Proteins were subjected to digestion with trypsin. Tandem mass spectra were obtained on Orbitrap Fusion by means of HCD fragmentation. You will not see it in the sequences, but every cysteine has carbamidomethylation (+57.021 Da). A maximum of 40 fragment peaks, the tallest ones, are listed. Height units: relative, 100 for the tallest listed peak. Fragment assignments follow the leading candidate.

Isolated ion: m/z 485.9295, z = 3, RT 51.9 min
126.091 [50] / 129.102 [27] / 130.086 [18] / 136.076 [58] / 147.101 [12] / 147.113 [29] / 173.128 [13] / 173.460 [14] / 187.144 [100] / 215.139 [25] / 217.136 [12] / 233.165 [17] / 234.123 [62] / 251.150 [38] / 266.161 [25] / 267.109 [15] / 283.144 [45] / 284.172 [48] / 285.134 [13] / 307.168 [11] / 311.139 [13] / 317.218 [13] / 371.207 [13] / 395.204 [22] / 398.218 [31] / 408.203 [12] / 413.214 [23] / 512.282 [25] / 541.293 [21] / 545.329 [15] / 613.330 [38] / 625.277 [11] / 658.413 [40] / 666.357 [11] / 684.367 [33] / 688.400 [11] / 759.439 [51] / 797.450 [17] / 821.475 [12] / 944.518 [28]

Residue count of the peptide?
Number of residues: 12.

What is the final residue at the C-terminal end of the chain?
Lysine, symbol K.

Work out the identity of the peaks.
234.123 → a2
284.172 → y2
613.330 → y5
684.367 → y6
398.218 → int FLH
147.113 → y1
944.518 → y8
129.102 → y1-H2O
266.161 → y2-H2O
512.282 → y4
413.214 → y3
395.204 → y3-H2O
541.293 → y9(2+)
130.086 → y1-NH3
797.450 → y7
307.168 → y5(2+)
666.357 → y6-H2O

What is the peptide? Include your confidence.
NFLHFLATVEHK - 0.99

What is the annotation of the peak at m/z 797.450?
mz=797.450; ion=y7; description=the last 7 residues (LATVEHK), charge 1+

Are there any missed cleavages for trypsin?
There are none.